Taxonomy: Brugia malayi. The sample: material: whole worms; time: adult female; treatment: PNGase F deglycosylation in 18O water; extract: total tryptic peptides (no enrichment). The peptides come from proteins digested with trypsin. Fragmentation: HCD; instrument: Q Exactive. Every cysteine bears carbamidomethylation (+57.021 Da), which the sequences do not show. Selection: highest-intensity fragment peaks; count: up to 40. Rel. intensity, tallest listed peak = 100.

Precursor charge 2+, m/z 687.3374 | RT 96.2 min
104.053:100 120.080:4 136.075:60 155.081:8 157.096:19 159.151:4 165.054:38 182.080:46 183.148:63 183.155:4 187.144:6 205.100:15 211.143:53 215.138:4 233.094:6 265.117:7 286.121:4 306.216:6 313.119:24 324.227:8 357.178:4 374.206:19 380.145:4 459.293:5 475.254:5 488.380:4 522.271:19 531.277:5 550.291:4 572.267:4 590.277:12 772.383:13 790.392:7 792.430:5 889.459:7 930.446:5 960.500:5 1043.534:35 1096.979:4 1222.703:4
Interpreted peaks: 182.080 (y_1+ +Y), 313.119 (y_2+ +M), 211.143 (b_2+ +LP), 324.227 (b_3+ +I), 790.392 (b_7+), 889.459 (b_8+ +V), 960.500 (b_9+ +A), 306.216 (b_3-H2O+), 772.383 (b_7-H2O+), 1043.534 (b_10-H2O+), 183.148 (a_2+), 205.100 (int(TM-CO)), 233.094 (int(TM)), 265.117 (int(YT)), 374.206 (int(PIY)), 380.145 (int(YTD)), 475.254 (int(PIYT)), 590.277 (int(PIYTD)), 104.053 (M immonium), 136.075 (Y immonium)
Proposed peptide: LPIYTDSVATMY
Confidence: 99%
PTMs: none
Molecular formula: C63H96N12O20S
Precursor mass error: +1.3 ppm
Cleavages seen: 7 of 11
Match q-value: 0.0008
Measured neutral mass: 1372.660 Da
Termini: one end was not made by the enzyme